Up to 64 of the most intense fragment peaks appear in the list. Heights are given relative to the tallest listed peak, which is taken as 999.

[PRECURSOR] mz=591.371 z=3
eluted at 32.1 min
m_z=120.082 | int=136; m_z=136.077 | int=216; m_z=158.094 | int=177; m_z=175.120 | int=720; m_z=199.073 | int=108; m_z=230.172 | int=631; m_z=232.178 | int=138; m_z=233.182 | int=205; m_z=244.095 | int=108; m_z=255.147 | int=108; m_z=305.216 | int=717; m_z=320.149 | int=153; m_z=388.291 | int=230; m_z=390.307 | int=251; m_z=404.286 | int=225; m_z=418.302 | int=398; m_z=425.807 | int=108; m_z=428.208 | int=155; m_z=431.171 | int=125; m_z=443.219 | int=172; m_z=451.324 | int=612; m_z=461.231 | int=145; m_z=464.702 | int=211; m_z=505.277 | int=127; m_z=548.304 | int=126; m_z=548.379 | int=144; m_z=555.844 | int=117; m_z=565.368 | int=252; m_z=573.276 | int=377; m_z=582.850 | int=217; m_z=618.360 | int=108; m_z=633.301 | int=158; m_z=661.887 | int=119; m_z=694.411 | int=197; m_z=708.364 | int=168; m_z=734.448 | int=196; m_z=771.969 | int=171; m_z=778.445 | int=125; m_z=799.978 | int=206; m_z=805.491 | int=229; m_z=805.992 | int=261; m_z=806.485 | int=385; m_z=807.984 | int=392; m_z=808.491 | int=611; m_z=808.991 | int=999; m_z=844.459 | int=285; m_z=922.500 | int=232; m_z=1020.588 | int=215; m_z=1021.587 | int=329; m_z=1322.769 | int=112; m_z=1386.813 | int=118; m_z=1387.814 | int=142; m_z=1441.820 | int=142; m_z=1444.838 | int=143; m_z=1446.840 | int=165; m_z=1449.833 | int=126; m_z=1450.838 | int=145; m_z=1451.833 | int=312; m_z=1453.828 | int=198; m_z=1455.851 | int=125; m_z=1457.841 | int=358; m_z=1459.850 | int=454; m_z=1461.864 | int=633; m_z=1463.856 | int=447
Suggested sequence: [TMTpro]-IK[TMTpro]NNENK[TMTpro]
Match probability: 90%
Modified residues: a TMTpro tag on the N-terminus, a TMTpro tag on K2 and a TMTpro tag on K7 | Elemental formula: C59[13C]21H137N15[15N]6O22 | Monoisotopic mass: 1771.0774 Da | Backbone bonds with an ion: 5 of 6 | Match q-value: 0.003 | Protein match: mRNA cap guanine-N(7) methyltransferase (Rnmt, Q9D0L8) | Residues: 392-398 | Species: Mus musculus | Observed mass: 1771.091 Da | Order not fixed by the main ion series: none
Explained peaks: whole tag (305.216), a1 (390.307), b1 (418.302), b2^2 (425.807), y1 (451.324), y2 (565.368), y3 (694.411), y5 (922.500)

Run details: organism=Mus musculus. Sample details: run type: fraction series; material: neocortex; fraction: basic pH fraction 20. The enzyme used for digestion was trypsin. Spectra from Orbitrap Exploris 480, fragmentation method HCD.